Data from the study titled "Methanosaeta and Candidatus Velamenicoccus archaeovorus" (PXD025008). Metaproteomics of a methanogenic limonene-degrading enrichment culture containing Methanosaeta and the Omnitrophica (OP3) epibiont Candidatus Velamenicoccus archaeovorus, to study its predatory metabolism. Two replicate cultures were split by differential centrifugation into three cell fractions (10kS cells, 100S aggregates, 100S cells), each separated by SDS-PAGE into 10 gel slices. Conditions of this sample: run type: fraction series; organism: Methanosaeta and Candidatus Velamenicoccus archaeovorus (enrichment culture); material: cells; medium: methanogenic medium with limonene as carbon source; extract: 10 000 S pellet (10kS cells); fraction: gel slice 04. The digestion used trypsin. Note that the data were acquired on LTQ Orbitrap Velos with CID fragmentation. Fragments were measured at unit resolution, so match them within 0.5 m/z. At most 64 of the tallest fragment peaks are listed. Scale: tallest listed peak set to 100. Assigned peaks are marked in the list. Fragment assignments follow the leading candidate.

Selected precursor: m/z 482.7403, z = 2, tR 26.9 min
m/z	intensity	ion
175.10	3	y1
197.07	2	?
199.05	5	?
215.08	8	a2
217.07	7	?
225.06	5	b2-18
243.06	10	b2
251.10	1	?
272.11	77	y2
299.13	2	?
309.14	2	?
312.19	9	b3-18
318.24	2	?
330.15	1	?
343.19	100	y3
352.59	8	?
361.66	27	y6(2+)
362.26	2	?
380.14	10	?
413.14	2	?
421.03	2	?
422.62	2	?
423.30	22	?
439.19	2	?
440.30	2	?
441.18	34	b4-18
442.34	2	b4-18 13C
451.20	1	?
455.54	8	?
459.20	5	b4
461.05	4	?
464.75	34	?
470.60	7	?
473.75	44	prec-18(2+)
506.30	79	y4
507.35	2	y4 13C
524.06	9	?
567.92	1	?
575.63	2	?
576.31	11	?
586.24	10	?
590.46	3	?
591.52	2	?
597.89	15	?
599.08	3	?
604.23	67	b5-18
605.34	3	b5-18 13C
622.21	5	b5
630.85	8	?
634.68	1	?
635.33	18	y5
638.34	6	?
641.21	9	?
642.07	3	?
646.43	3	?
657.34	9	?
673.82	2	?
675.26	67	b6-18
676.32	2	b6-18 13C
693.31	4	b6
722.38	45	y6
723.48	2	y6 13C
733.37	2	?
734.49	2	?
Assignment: ELSEYAPR
Chance of being right: 0.99
Calculated mass: 963.4662 Da
Residues whose order the peaks leave open: E1-L2